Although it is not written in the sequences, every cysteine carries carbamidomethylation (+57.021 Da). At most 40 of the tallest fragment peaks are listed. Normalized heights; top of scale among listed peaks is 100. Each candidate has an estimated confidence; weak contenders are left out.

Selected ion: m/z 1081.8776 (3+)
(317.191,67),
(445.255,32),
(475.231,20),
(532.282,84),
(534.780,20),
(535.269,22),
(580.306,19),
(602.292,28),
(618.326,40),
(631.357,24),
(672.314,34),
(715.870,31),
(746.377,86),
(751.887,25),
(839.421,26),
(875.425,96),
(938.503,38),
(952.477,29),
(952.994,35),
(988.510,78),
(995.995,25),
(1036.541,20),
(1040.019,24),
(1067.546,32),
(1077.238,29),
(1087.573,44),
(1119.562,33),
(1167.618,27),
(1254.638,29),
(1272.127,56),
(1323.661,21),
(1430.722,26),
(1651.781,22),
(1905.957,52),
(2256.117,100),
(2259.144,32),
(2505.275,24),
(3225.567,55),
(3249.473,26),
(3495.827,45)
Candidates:
#1 TPQGPVSATVEVSSPTGFAQSQVLEDVSQAAR - fairly high
Modified residues: none
Chemical formula: C138H223N39O51
Monoisotopic mass: 3242.6055 Da
Precursor mass error: +1.7 ppm
Explained intensity: 57%
Backbone bonds with an ion: 15 of 31
Taxon: Homo sapiens
Identified fragments: b23 at 2256.117, y8 at 875.425, y7 at 746.377, y5 at 532.282, y9 at 988.510, y3 at 317.191, y10 at 1087.573, b10 at 938.503, y4 at 445.255, b11 at 1067.546, y13++ at 715.870, y18++ at 952.477, int. PTGFAQ at 602.292, b9 at 839.421, y13 at 1430.722, y19++ at 995.995, y6 at 631.357, b14-NH3 at 1323.661, b6 at 580.306

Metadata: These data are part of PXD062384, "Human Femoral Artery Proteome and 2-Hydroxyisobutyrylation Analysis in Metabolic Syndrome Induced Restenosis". Species of origin: Homo sapiens. Proteins were cut into peptides with trypsin. Tandem mass spectra were obtained on timsTOF Pro. The peak lists were processed by MaxQuant, which moves fragments of known charge to their 1+ m/z.